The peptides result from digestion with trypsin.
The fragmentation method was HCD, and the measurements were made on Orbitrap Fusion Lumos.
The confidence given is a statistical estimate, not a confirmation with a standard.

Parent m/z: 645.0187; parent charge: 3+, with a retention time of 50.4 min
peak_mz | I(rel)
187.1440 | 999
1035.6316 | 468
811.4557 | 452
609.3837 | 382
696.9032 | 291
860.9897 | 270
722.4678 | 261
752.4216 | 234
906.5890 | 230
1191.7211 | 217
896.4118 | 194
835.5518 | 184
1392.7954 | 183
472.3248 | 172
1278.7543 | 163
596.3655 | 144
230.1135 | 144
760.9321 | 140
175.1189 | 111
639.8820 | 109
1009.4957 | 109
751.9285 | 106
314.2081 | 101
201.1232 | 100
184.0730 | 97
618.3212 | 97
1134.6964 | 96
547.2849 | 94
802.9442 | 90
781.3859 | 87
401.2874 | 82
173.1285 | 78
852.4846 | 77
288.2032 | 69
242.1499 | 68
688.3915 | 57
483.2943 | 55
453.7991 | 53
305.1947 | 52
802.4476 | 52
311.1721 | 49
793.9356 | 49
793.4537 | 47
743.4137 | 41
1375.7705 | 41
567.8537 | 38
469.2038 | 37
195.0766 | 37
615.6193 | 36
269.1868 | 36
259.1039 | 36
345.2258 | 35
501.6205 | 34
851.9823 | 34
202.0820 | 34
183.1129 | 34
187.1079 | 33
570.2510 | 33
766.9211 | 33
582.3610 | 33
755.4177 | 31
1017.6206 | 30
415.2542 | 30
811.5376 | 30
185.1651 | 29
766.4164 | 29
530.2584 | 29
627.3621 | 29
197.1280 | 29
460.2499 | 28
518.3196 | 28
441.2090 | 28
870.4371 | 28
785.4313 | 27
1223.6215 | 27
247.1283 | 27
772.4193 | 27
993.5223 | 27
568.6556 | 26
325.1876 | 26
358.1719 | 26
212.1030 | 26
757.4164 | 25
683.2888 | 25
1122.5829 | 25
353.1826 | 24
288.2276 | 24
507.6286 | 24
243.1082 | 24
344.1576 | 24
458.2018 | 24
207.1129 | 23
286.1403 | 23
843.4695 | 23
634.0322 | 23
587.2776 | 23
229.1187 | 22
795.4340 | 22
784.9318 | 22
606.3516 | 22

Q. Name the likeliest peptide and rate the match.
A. LQAAVVQTLIDYASDIGR
Confidence in the match: 0.99
Alternative assignments: none

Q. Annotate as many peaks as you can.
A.
175.1189 → y1
242.1499 → b2
345.2258 → y3
460.2499 → y4
483.2943 → b5
530.2584 → y5-NH3
547.2849 → y5
582.3610 → b6
618.3212 → y6
766.4164 → y14-H2O^2
766.9211 → y14-H2O^2 iso1
781.3859 → y7
793.4537 → b8-H2O
896.4118 → y8
1009.4957 → y9
1122.5829 → y10
1223.6215 → y11
Further peaks fit a co-eluting peptide: TLVTQNSGVEALIHAILR (3+, m/z 645.71): y2 288.2032, b3 314.2081, y3 401.2874, b4 415.2542, y4 472.3248, y5 609.3837, y6 722.4678, y7 835.5518, y8 906.5890, y9 1035.6316, y10 1134.6964, y11 1191.7211, y12 1278.7543, y13 1392.7954